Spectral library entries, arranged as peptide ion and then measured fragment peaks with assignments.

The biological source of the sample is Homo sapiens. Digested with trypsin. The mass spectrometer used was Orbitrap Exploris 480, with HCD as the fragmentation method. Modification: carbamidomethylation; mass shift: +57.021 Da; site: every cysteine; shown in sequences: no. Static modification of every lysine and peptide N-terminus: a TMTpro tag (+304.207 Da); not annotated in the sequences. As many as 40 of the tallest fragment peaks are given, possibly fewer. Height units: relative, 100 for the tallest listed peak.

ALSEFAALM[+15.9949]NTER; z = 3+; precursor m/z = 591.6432
115.086	2	?
120.081	100	F immonium
157.133	6	?
175.119	11	y1
180.102	3	?
191.118	3	FA-CO internal
199.071	5	SE-H2O internal
217.081	3	SE internal
219.112	3	FA internal
230.170	4	?
304.161	3	y2
305.214	9	cleaved tag
323.225	4	?
344.202	3	?
348.256	2	a1
376.251	14	b1
420.277	4	?
451.319	4	?
489.335	16	b2
519.251	10	y4
558.356	11	b3-H2O
575.265	2	?
576.367	16	b3
602.288	16	y5-CH4SO
666.287	13	y5
677.415	7	a4
687.398	8	b4-H2O
705.356	2	?
705.409	68	b4
715.372	17	y6-CH4SO
779.370	9	y6
786.409	19	y7-CH4SO
824.485	3	a5
850.406	7	y7
852.475	12	b5
857.445	14	y8-CH4SO
921.443	4	y8
923.517	4	b6
994.549	3	b7
1004.516	5	y9-CH4SO
Match probability: 0.99

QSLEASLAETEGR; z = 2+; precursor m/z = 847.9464
115.086	13	?
138.055	16	?
143.081	12	?
155.081	12	?
171.076	31	?
175.119	37	y1
198.123	16	?
226.118	20	?
230.170	19	?
232.140	26	y2
305.214	28	cleaved tag
323.225	17	?
405.277	11	a1
433.273	26	b1
451.318	16	?
462.229	21	y4
520.303	11	b2
646.348	11	?
762.429	13	b4
839.936	12	?
853.452	32	?
862.423	11	y8
891.432	18	?
919.423	14	?
920.498	11	b6
933.462	16	y9
934.465	17	y9 M+1
1063.506	11	?
1262.621	12	y12
1263.624	31	?
1391.669	12	?
1466.718	13	?
1517.727	13	?
1522.737	18	?
1523.756	19	?
1534.749	42	?
1535.755	44	?
1538.760	52	?
1539.765	88	?
1540.771	100	?
Match probability: 0.99

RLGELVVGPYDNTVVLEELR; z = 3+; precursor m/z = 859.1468
110.071	44	?
120.081	87	?
136.075	48	Y immonium
138.055	25	?
159.091	29	?
175.119	80	y1
230.170	54	?
288.203	64	y2
305.214	54	cleaved tag
323.224	66	?
380.735	40	b4++
437.276	41	b5++
451.319	82	?
472.813	34	?
486.810	60	b6++
507.309	33	?
522.351	55	?
536.344	55	b7++
564.855	74	b8++
659.372	47	y5
743.437	31	b4-NH3
752.426	59	b11++
758.440	100	y6
760.460	26	b4
809.448	38	b12++
857.508	53	y7
873.547	27	b5
944.618	47	a6
958.553	45	y8
972.615	60	b6
1043.686	50	a7
1071.683	48	b7
1072.598	79	y9
1128.705	42	b8
1187.625	60	y10
1207.652	25	?
1209.661	81	?
1350.692	30	y11
1447.739	41	y12
1504.761	79	y13
Match probability: 0.99